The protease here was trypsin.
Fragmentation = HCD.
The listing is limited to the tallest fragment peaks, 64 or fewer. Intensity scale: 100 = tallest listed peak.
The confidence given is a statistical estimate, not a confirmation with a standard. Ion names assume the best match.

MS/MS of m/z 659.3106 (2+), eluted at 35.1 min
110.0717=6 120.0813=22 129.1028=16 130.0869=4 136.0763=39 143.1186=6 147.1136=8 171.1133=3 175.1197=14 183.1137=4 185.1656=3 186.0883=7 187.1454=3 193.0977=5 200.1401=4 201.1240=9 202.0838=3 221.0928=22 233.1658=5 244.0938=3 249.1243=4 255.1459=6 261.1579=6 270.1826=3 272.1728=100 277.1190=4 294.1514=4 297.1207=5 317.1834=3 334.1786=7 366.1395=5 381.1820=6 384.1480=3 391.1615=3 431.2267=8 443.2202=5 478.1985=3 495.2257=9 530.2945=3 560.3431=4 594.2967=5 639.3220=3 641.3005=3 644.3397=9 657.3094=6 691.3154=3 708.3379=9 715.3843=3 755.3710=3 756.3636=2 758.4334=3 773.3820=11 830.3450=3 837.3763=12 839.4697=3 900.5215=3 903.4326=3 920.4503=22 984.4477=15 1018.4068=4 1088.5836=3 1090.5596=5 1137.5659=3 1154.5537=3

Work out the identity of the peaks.
F immonium	120.08
y1-H2O	129.10
y1-NH3	130.09
Y immonium	136.08
y1	147.11
a2	193.10
b2	221.09
y2-NH3	277.12
y2	294.15
y3-CH4SO	317.18
b3	334.18
y3	381.18
internal-FEN	391.16
y4-CH4SO	431.23
y4-NH3	478.20
y4	495.23
y5-CH4SO	530.29
y5	594.30
y6-CH4SO	644.34
y6-NH3	691.32
y6	708.34
y7-CH4SO	773.38
y7	837.38
y8-CH4SO	920.45
y8	984.45
y10-CH4SO	1090.56
y10	1154.55

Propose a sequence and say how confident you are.
1) YGIFENVNSM[Oxidation]K (0.99)